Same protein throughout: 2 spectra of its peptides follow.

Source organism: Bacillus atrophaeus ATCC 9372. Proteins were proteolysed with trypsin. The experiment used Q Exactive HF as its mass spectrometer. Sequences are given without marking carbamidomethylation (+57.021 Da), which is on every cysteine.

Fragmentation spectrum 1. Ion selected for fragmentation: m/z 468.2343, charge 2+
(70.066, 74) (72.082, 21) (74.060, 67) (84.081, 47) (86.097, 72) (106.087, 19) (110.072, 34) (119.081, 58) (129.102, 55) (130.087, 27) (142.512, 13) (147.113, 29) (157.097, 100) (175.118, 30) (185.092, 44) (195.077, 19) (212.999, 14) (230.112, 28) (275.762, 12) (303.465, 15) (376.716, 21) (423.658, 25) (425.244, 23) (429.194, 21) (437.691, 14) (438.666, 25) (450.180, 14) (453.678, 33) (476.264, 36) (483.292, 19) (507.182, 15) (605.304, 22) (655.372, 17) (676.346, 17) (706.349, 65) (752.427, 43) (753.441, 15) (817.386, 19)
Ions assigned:
175.12: y1
476.26: y4
605.30: y5
706.35: y6
230.11: b2
817.39: y7-NH3
74.06: a1
86.10: imm L/I
Best match: TQTEGMLR [99%]

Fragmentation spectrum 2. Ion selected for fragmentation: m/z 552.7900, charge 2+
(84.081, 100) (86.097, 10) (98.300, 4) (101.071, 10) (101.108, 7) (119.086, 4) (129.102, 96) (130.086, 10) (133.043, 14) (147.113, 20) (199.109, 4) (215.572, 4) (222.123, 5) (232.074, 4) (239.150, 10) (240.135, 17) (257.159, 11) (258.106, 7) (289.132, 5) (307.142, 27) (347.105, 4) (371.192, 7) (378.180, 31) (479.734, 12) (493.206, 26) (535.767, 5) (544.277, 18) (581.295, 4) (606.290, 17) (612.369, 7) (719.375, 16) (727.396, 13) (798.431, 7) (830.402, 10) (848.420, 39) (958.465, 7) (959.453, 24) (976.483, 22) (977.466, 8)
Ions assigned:
147.11: y1
307.14: y2
378.18: y3
493.21: y4
606.29: y5
719.38: y6
848.42: y7
976.48: y8
257.16: b2
612.37: b5
727.40: b6
798.43: b7
958.47: b8
479.73: b8++
129.10: y1-H2O
130.09: y1-NH3
289.13: y2-H2O
830.40: y7-H2O
959.45: y8-NH3
239.15: b2-H2O
240.14: b2-NH3
101.11: a1
544.28: precursor-NH3++
232.07: int. AC
258.11: int. QE
371.19: int. QEL
84.08: imm K-NH3
86.10: imm L/I
101.07: imm Q
133.04: imm C(cam)
Best match: KQELIDACK [99%]

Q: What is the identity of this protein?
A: Deacetylase (BATR1942_08405, A0ABN3Z9I4).

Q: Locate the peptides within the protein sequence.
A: KQELIDACK (63-71), TQTEGMLR (185-192).

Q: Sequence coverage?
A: 17 out of 221 residues (8%).